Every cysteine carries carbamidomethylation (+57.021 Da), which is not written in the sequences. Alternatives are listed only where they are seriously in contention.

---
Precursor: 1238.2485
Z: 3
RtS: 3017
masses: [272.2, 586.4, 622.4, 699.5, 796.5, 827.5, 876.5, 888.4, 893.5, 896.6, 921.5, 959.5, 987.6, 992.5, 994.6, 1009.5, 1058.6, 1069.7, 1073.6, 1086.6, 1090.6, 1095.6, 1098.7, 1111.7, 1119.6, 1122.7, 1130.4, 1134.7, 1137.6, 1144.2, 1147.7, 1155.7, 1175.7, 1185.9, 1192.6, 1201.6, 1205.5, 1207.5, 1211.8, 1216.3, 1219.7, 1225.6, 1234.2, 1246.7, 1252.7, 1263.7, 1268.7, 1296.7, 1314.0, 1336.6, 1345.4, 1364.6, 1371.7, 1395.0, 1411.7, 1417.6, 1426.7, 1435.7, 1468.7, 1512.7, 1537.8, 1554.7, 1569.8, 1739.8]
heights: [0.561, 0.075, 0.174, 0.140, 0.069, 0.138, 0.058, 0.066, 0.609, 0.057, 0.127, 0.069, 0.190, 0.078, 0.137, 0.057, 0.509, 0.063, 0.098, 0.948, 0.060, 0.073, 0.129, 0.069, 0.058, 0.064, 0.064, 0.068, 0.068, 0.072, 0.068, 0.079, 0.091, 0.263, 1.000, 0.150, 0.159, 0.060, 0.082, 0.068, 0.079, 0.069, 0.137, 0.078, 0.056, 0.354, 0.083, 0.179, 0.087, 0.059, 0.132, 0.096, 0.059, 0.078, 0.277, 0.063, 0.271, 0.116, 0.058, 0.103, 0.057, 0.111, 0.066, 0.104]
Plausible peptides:
1) NRSEVIQCVPLDTGGM[Oxidation]EAGQQYAPTTPPNTPDPR, 0.99
Modified residues: oxidation on M16
Elemental formula: C155H246N46O56S2
Theoretical neutral mass: 3711.7257 Da
Error: -0.6 ppm
Matched intensity: 68%
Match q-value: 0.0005
Order taken from the database: N1-V5, I6-Q7, P10-L11, G15-A18, G19-Q20, P28-D32, P33-R34
Labelled peaks: 1192.6: y11 | 1086.6: b9 | 893.5: y8 | 272.2: y2 | 1058.6: a9 | 1263.7: y12 | 1411.7: b12 | 1426.7: y13 | 987.6: b8 | 1296.7: b11 | 699.5: b6 or y6 | 827.5: b7 | 994.6: y9 | 1554.7: y14 | 1739.8: y16 | 1512.7: b13 | 1175.7: y11-NH3 | 1314.0: y25^2+ | 1268.7: a11 | 1155.7: a10 | 1246.7: y12-NH3 | 586.4: b5 | 1095.6: y10 | 1144.2: b21^2+ | 959.5: a8 | 796.5: y7 | 1225.6: b22^2+ | 1569.8: b14 | 876.5: y8-NH3 | 1537.8: y14-NH3

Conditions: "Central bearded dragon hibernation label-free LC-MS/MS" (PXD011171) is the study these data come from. Source organism: Pogona vitticeps. Protease for the digest: trypsin. What were the spectra measured on? Orbitrap Fusion Lumos. Fragment m/z values are accurate only to about 0.5.